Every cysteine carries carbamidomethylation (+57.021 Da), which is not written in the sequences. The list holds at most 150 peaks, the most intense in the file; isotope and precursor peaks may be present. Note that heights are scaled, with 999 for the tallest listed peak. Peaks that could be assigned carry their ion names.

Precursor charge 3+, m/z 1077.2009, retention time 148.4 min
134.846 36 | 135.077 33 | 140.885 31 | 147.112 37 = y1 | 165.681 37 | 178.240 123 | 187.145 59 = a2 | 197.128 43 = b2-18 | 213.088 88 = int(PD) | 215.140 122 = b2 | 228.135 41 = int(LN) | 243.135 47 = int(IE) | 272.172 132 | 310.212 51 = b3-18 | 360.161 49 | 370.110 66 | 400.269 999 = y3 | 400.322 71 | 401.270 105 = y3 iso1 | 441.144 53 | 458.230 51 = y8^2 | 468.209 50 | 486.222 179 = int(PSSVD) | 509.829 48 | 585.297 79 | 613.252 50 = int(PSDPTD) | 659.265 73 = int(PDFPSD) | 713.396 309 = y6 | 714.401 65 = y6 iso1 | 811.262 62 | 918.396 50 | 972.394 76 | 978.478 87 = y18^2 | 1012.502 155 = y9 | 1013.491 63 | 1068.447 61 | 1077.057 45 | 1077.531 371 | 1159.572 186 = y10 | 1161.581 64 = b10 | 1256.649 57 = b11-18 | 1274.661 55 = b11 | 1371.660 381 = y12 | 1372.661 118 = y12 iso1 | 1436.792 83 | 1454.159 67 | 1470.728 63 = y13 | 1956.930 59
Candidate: LTIENFSELNLPSSVDVPDFPSDPTDPRK [0.90]
PTMs: none
Chemical formula: C143H221N35O50
Calculated mass: 3228.5827 Da
Error: -0.6 ppm
Share of listed intensity explained: 67%
Cleavages seen: 11 of 28
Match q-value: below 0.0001
Residues whose order the peaks leave open: L1-T2, I3-N10, P12-D16, P18-D19, S22-D23, P24-D26, P27-R28

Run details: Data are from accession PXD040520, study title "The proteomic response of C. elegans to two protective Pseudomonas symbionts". The sample analysed here came from Caenorhabditis elegans. Experimental condition: material: whole body; genotype: wild type; treatment: Escherichia coli OP50 (control); time: 12 h post L4 (young adult); medium: peptone-free medium plates. Digestion protease: trypsin. Precursors were fragmented using HCD; instrument: Orbitrap Fusion Lumos.